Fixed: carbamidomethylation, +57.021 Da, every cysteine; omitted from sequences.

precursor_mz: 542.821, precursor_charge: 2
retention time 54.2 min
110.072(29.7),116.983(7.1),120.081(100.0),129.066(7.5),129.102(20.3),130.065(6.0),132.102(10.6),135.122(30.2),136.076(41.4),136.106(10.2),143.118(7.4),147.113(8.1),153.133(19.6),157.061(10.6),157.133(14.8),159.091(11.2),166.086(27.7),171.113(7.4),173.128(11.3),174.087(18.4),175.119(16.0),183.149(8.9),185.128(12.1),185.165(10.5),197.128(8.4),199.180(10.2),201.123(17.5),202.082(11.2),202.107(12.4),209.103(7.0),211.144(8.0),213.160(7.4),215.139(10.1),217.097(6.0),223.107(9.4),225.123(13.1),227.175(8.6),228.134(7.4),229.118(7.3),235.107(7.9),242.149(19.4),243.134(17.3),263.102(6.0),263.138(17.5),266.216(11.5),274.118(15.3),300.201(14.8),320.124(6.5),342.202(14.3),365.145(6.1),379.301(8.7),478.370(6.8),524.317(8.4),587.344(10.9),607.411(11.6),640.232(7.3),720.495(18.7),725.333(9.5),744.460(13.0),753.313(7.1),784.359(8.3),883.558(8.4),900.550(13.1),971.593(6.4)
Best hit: NSYLEVLLK(+6.02)
Assignment confidence: near certain, 99%
Modifications: a heavy SILAC label on K9; Formula: C44[13C]6H83N11O15; Calculated mass: 1083.6271 Da; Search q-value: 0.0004; From protein: Protein disulfide-isomerase A6 (Pdia6, Q922R8); Protein positions: 314-322; Protein's organism: Mus musculus; Measured neutral mass: 1083.627 Da
Annotation:
136.076	imm Y
135.122	y1-H2O
153.133	y1
720.495	y6
174.087	a2
607.411	y5
266.216	y2
202.082	b2
136.106	y1-NH3
379.301	y3
883.558	y7
478.370	y4
365.145	b3

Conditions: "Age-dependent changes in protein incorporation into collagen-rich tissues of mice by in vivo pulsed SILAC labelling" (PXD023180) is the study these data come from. The biological source of the sample is Mus musculus. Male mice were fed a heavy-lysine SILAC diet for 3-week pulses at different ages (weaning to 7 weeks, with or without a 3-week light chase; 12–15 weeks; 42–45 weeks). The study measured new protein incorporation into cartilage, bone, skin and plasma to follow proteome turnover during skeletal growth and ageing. Bone/cartilage: DTT/IAA, 4 M GuHCl, trypsin; plasma and cryomilled skin: urea/SDS extraction, methanol/chloroform precipitation, trypsin; C18 SPE. Nano-LC (50 cm EASY-Spray, 60 min gradient) on Orbitrap Fusion Lumos or Q Exactive HF. Sample details: treatment: pulsed SILAC heavy lysine diet. Enzyme used for proteolysis: trypsin. Precursor fragmentation: HCD.